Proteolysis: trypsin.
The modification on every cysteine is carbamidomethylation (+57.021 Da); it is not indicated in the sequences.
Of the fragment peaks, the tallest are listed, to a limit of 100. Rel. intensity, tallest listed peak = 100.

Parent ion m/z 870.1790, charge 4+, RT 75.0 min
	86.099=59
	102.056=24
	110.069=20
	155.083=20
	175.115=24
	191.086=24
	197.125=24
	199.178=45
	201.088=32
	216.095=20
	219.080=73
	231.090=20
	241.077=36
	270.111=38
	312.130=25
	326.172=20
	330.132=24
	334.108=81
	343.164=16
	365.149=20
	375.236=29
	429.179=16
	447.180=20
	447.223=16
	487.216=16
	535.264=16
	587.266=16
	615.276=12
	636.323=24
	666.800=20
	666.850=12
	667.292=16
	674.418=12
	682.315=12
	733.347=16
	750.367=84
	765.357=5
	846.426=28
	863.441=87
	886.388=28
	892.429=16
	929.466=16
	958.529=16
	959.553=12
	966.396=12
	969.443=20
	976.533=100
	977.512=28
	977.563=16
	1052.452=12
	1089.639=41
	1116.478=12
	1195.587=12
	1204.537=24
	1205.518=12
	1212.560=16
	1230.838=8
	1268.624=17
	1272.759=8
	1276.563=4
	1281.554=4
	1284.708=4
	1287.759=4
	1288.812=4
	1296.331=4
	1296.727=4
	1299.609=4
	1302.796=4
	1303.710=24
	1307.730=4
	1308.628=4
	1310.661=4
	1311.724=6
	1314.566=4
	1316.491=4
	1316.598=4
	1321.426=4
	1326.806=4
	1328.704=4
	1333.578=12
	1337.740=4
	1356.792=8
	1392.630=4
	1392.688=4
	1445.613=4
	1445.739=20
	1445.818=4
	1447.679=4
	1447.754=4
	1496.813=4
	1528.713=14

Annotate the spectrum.
y1 +R at 175.115, y3 +SI at 375.236, y4 +C at 535.264, y5 +T at 636.323, y6 +N at 750.367, y7 +L at 863.441, y8 +L at 976.533, y9 +L at 1089.639, y11 +DV at 1303.710, b2 +M[+15.9949]A at 219.080, b3 +D at 334.108, b4 +L at 447.180, b11 at 1204.537, b12 2+ +Q at 666.800, b19 2+ at 1052.452, y6-NH3 at 733.347, y7-NH3 at 846.426, y8-H2O at 958.529, b2-CH4SO at 155.083, b3-CH4SO at 270.111, b4-H2O at 429.179, b12-H2O at 1314.566, b14-H2O at 1528.713, b14-NH3 2+ at 765.357, b24-NH3 2+ at 1299.609, a2 at 191.086, int AE at 201.088, int NT at 216.095, int AEE at 330.132, immonium L/I at 86.099, immonium E at 102.056, immonium H at 110.069, b12 2+ M+1 at 667.292

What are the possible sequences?
M[+15.9949]ADLLDATHGYQLTEVAEEADVLLLNTCSIR [near certain, 99%]

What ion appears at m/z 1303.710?
m/z: 1303.710 | Ion: y11 | Description: the last 11 residues (DVLLLNTCSIR), charge 1+

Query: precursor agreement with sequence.
The m/z should be 870.1774 in theory, so the error is +1.9 ppm.

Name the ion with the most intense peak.
That's y8 at m/z 976.533, in other words the last 8 residues (LLNTCSIR), charge 1+.